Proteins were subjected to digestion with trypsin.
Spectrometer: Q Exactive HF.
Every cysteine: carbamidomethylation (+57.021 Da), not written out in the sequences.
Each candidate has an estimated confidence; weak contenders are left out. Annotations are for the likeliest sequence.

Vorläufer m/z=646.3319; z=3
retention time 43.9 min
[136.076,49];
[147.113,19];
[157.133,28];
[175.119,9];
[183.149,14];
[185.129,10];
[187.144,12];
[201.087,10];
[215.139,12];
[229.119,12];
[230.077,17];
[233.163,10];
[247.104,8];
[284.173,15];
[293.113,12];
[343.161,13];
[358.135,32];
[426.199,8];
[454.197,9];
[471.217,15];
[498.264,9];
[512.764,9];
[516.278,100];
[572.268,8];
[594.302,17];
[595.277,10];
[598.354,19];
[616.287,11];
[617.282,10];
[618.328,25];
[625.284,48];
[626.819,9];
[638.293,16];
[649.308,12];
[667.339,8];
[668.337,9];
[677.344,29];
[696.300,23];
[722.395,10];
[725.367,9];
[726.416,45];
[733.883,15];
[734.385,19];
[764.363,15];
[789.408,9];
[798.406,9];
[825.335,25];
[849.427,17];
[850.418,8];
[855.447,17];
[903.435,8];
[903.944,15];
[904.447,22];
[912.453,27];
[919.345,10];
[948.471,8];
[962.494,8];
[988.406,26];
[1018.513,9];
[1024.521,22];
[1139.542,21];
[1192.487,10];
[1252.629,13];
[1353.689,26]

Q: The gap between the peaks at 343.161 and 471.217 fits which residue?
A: The match is glutamine (Q): gap 128.056, residue mass 128.059.

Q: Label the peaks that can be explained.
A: [(147.113, "y1 +K"), (284.173, "y2 +H"), (594.302, "y4 +YF"), (722.395, "y5 +K"), (1024.521, "y8 +SNT"), (512.764, "y8 2+"), (1139.542, "y9 +D"), (1252.629, "y10 +L"), (626.819, "y10 2+"), (1353.689, "y11 +T"), (677.344, "y11 2+"), (733.883, "y12 2+ +L"), (912.453, "y15 2+ +N(+0.98)NQ"), (229.119, "b2 +IN(+0.98)"), (343.161, "b3 +N"), (471.217, "b4 +Q"), (725.367, "y12-NH3 2+"), (789.408, "y13-NH3 2+"), (903.435, "y15-H2O 2+"), (903.944, "y15-NH3 2+"), (454.197, "b4-NH3"), (667.339, "b6-H2O"), (358.135, "int. N(+0.98)NQ"), (136.076, "imm Y"), (734.385, "y12 2+ iso1"), (904.447, "y15-NH3 2+ iso1")]

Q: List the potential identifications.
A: IN(+0.98)NQLTLDSNTKYFHK
Probability correct: 95%
Alternative assignments: -

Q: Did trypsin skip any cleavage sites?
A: Uncut after K12; total 1.